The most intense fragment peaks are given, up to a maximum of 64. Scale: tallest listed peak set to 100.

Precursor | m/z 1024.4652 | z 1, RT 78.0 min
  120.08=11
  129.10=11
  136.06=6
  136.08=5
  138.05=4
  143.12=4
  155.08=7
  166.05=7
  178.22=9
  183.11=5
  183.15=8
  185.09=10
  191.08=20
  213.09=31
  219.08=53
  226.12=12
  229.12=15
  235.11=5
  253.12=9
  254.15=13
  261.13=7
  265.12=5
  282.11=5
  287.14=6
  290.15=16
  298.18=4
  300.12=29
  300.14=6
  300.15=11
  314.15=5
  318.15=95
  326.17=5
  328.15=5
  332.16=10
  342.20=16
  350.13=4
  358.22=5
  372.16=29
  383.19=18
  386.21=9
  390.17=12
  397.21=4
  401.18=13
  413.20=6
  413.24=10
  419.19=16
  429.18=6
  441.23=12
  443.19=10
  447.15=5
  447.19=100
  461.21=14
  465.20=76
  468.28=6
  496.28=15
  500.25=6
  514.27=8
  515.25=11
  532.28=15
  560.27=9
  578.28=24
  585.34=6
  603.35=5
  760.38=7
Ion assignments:
  447.19 b4
  318.15 b3
  465.20 y4
  219.08 b2
  213.09 int PD
  300.12 int PDS
  578.28 y5
  191.08 a2
  383.19 b4-CH4SO
  342.20 int VEL
  290.15 a3
  419.19 a4
  532.28 a5
  496.28 b5-CH4SO
  229.12 int VE
  254.15 b3-CH4SO
  120.08 Imm-F
  300.15 int AVE
  185.09 int PD-CO
  413.24 int AVEL
  560.27 b5
  253.12 y2
  155.08 b2-CH4SO
  413.20 int LPDS
  429.18 b4-H2O
  235.11 y2-H2O
  326.17 int LPD
  282.11 int PDS-H2O
  350.13 y3-H2O
Matches:
#1 M[Oxidation]AVELPDSF (0.98)
Molecular formula: C45H69N9O16S; Theoretical neutral mass: 1023.4583 Da; Explained intensity: 70%; Backbone bonds with an ion: 5 of 8; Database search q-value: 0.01; Source protein: Beta-adrenergic receptor kinase 1 (GRK2, P25098); Residues: 409-417; Precursor neutral mass: 1023.458 Da

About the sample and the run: The sample was sourced from Homo sapiens. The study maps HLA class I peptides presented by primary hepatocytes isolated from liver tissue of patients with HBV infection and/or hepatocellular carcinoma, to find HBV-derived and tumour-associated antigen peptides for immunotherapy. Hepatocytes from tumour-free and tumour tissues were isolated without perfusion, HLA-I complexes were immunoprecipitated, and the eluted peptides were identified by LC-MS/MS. Conditions of this sample: extract: HLA-I bound peptides (immunoprecipitation). Digestion enzyme: none used. Acquisition details: instrument Orbitrap Fusion Lumos, fragmentation HCD.